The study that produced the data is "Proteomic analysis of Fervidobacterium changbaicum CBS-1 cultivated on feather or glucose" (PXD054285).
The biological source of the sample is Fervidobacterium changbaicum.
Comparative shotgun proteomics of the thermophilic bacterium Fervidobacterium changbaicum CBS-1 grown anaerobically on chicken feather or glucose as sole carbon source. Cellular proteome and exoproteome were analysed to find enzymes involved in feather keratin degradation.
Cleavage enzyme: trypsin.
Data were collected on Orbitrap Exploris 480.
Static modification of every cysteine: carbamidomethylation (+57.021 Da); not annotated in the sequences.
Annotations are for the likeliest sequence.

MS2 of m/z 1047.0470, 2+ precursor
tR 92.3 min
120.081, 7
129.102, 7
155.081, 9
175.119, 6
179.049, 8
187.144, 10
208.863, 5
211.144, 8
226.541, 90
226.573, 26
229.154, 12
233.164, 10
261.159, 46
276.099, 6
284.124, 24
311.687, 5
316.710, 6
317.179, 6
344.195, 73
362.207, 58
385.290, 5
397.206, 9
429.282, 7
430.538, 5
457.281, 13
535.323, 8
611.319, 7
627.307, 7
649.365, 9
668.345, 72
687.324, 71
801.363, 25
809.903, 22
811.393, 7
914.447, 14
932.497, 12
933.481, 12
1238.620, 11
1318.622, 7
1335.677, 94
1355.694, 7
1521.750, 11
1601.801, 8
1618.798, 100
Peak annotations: {"175.119": "y1", "687.324": "y6", "801.363": "y7", "914.447": "y8", "1238.620": "y11", "1335.677": "y12", "668.345": "y12^2+", "1521.750": "y14", "1618.798": "y15", "809.903": "y15^2+", "261.159": "b2", "362.207": "b3", "344.195": "b3-18", "457.281": "b4-18", "233.164": "a2", "155.081": "internal PG", "211.144": "internal IP", "284.124": "internal PGE", "397.206": "internal IPGE", "535.323": "internal PPNLL", "649.365": "internal PPNLLN", "120.081": "immonium F"}
Proposed peptide: LFTIPGEPPNLLNPPTGCR (99%)
Monoisotopic mass: 2092.0775 Da; Precursor mass error: +0.9 ppm; Intensity explained: 73%; Bonds covered: 10 of 18; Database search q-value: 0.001; From protein: ABC transporter ATP-binding protein (CBS1_04825, A0ABX5QRT9); Organism: Fervidobacterium changbaicum; Measured neutral mass: 2092.079 Da; Order not shown by the fragments: L1-F2, G6-E7, P9-L11, P14-C18